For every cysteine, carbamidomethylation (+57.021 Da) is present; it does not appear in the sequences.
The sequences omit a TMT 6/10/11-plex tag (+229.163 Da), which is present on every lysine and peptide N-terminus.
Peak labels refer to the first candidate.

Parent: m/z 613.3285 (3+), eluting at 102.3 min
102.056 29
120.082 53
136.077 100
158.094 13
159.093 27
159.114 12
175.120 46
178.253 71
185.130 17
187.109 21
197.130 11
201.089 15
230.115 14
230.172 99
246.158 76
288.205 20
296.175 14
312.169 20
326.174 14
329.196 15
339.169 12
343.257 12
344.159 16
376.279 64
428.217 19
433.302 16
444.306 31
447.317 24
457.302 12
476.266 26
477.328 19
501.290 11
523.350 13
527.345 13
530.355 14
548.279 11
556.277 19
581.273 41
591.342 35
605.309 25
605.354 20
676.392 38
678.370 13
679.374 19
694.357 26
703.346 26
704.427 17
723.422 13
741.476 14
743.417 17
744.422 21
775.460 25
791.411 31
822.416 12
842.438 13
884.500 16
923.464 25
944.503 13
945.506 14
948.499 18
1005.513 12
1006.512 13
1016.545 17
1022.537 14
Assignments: {"175.120": "y1 +R", "329.196": "y3 +PG", "476.266": "y4 +F", "605.309": "y5 +E", "791.411": "y7 +SV", "1005.513": "y9 +DV", "444.306": "b2 +TL", "591.342": "b3 +M[Oxidation]", "704.427": "b4 +L", "948.499": "b6 +ED", "158.094": "y1-17", "312.169": "y3-17", "527.345": "b3-64", "884.500": "b6-64", "102.056": "imm E", "120.082": "imm F", "230.172": "intact tag", "1006.512": "y9 M+1"}
Best hit: TLM[Oxidation]LEDVSVEFPGR
Reliability: confident, 98%
Also possible: none close
Modifications: oxidation on M3
Elemental formula: C78[13C]4H133N18[15N]O26S
Precursor error: +7.7 ppm
Cleavages seen: 10 of 13
Species: Desulfitobacterium hafniense
Observed mass: 1836.964 Da
Order not fixed by the main ion series: T1-L2, S8-V9, P12-G13

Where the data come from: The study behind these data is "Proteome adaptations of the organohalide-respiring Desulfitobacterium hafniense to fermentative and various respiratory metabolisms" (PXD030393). Derived from Desulfitobacterium hafniense DCB-2. Recorded for this sample: strain: DCB-2; material: cells; extract: OFF-Gel peptide fraction; fraction: 01. Proteolysis was carried out with trypsin. Spectra were recorded on Orbitrap Fusion Lumos using HCD fragmentation.